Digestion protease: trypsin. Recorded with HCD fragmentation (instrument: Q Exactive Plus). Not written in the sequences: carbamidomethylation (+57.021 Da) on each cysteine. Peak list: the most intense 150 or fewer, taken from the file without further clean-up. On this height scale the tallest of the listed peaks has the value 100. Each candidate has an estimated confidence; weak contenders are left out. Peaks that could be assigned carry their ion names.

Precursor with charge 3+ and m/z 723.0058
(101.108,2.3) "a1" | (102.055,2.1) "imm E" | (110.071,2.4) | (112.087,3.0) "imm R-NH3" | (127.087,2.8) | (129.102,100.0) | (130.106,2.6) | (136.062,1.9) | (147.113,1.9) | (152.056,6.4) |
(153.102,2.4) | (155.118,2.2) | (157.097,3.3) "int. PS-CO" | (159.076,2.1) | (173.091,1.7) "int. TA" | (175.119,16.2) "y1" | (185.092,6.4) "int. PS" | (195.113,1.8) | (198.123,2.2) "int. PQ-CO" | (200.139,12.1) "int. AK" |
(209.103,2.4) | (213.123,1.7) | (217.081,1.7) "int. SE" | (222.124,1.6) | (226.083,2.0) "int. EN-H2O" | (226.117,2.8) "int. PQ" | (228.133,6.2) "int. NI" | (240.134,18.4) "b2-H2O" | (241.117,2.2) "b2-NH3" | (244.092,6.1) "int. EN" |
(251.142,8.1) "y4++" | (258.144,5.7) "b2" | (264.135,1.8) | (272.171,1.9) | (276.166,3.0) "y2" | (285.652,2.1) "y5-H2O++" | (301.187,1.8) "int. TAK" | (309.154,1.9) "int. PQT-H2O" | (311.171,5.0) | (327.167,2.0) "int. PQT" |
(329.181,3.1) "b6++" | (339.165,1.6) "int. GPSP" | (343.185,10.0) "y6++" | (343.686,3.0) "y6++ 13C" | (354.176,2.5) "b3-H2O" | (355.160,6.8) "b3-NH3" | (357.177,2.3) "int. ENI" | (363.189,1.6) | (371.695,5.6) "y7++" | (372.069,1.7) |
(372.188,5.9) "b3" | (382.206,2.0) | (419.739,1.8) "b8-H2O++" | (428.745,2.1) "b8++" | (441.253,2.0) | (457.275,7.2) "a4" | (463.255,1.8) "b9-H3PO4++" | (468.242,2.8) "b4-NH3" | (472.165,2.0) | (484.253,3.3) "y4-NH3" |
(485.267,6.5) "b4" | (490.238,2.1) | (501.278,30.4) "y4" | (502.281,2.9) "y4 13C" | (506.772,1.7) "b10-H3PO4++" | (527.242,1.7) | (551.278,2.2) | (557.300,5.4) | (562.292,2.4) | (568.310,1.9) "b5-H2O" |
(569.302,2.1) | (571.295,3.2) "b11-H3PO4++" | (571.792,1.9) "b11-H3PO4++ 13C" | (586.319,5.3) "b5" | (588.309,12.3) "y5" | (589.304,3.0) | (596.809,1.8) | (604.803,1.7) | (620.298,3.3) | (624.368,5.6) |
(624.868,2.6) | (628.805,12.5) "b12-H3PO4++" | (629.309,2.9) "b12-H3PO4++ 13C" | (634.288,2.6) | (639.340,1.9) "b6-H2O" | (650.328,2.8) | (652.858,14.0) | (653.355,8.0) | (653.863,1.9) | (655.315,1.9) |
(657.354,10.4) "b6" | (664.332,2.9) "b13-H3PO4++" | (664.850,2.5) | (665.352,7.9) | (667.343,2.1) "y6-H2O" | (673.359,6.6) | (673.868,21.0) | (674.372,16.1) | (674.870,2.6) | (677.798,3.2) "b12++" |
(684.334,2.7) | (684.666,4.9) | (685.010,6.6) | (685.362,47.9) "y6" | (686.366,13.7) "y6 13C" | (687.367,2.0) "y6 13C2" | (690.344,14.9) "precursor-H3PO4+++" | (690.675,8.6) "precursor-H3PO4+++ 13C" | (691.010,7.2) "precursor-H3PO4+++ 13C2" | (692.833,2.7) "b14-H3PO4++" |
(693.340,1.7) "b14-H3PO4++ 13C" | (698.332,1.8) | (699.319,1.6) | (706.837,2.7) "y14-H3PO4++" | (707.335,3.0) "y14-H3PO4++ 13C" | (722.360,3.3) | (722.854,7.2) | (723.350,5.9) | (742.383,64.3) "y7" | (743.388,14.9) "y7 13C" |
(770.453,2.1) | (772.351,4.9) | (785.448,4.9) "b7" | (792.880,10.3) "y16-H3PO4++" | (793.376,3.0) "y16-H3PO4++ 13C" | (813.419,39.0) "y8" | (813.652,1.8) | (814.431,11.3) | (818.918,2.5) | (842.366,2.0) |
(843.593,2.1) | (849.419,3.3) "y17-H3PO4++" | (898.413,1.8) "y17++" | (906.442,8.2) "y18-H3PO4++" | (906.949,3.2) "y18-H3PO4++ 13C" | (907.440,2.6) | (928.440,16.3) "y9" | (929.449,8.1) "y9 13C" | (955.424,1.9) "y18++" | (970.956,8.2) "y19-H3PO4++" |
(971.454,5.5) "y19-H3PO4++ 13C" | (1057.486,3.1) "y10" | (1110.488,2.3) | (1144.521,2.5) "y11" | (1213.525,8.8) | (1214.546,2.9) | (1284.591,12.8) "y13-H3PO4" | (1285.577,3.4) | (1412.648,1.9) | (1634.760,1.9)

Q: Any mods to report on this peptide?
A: Yes, it is modified: phosphorylation on S9.

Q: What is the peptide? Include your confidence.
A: KENITAKAS(ph)SEDAGPSPQTR [probable, 90%]; or KENITAKASS(ph)EDAGPSPQTR [outside chance, 5%]
The peaks do not settle the modification site.

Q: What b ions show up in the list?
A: b2, b3, b4, b5, b6, b7, b8 and b12.

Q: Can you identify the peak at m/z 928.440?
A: m/z 928.440 is y9: the last 9 residues (DAGPSPQTR), charge 1+.

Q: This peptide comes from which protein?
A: Sickle tail protein homolog (KIAA1217, Q5T5P2), residues 1076 to 1095.

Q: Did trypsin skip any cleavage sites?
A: 2, after K1 and K7.